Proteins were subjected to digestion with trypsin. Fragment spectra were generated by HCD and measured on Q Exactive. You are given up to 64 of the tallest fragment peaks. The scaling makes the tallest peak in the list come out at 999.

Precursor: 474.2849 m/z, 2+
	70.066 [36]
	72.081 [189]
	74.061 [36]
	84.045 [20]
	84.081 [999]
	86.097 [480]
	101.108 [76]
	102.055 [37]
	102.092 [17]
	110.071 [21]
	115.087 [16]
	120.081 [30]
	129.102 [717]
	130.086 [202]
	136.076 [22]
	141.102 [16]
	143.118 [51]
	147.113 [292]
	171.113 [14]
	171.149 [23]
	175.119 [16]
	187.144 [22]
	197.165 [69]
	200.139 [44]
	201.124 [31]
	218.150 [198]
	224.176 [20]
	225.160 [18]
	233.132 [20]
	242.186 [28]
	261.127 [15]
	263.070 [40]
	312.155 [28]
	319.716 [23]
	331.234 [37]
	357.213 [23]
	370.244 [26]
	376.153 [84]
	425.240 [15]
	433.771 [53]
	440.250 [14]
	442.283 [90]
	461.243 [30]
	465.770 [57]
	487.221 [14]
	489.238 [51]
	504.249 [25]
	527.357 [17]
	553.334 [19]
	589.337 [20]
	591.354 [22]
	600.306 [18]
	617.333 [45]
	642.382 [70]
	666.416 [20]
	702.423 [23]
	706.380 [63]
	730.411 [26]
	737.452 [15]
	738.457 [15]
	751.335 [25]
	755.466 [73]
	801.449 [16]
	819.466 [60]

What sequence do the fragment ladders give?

The neutral mass calculated from the precursor m/z 474.2849 and charge 2+ is 946.555 Da.

y ions, from the C-terminus, starting at water plus a proton (19.018):
y1 147.113: +128.095 = K
y2 218.150: +71.037 = A
y3 331.234: +113.084 = L/I
y5 591.354: +260.120 = maybe L/I + M(+15.99), or P + Y; order not shown
y6 706.380: +115.026 = D
y7 819.466: +113.086 = L/I
Going from the last y ion to the whole peptide (MH+): 128.10 = K

b ladder, read from the N-terminal end, beginning with a proton (1.007):
b2 242.186: +241.179 = maybe K + L/I; order not shown
b3 357.213: +115.027 = D
b4 504.249: +147.036 = M(+15.99)
b5 617.333: +113.084 = L/I
b6 730.411: +113.078 = L/I
b7 801.449: +71.038 = A
The gap from the last b ion to the whole peptide (MH+, less water) is 128.10, which corresponds to K

The peptide in the match is KLDM(+15.99)LIAK, at 946.552 Da by calculation. Caveat: nothing in these steps tells L from I.

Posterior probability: 99%
Marked peaks: 84.08: immonium K-NH3; 129.10: y1-H2O+; 86.10: immonium L/I; 147.11: y1+; 130.09: y1-NH3+; 218.15: y2+; 442.28: precursor-CH4SO++; 376.15: internal LDM(+15.99); 101.11: a1+; 755.47: y7-CH4SO+; 642.38: y6-CH4SO+; 706.38: y6+; 819.47: y7+; 465.77: precursor-NH3++; 489.24: internal LDM(+15.99)L; 617.33: b5+; 200.14: y2-H2O+; 331.23: y3+; 201.12: y2-NH3+; 242.19: b2+; 730.41: b6+; 504.25: b4+; 702.42: a6+; 357.21: b3+; 591.35: y5+; 589.34: a5+; 224.18: b2-H2O+; 666.42: b6-CH4SO+; 553.33: b5-CH4SO+; 600.31: b5-NH3+; 225.16: b2-NH3+; 527.36: y5-CH4SO+; 801.45: b7+; 737.45: b7-CH4SO+; 440.25: b4-CH4SO+; 487.22: b4-NH3+